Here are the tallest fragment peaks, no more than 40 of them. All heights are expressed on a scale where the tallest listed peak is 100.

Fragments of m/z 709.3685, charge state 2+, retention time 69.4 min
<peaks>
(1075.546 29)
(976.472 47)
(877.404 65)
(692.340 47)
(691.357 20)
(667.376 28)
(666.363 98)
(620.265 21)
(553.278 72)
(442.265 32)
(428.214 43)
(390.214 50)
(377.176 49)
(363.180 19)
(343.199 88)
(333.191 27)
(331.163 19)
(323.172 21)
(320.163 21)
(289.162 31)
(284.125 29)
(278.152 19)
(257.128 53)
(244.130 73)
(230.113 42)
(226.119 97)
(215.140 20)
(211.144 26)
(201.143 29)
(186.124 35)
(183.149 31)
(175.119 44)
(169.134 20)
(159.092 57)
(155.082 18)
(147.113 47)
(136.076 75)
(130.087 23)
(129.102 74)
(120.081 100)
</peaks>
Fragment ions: [(175.119, "y1"), (226.119, "b2-H2O"), (244.130, "b2"), (289.162, "y2"), (343.199, "b3"), (442.265, "b4"), (620.265, "y5"), (877.404, "y8"), (976.472, "y9"), (1075.546, "y10")]
Matches: {"(+43.01)-TVVVVGTVTDDNR": "fairly high, 85%", "something unlisted": "very low, 15%"}
Modifications: carbamylation on the N-terminus; Calculated mass: 1416.7209 Da; Precursor error: +1.1 ppm; Share of listed intensity explained: 30%; Residues the ladder does not order: T1-V2, G6-V8, T9-D11

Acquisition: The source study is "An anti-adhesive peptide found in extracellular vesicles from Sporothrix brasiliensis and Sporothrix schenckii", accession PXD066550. Taxon: Sporothrix sp. Extracellular vesicles were isolated from two sporotrichosis agents, Sporothrix brasiliensis and Sporothrix schenckii, grown on solid medium, and their protein cargo was characterised by label-free proteomics to find shared and species-specific components. Three biological replicates per species were run, mostly in technical duplicate. Proteins were subjected to digestion with trypsin. Instrument: Orbitrap Exploris 480 (fragmentation by HCD).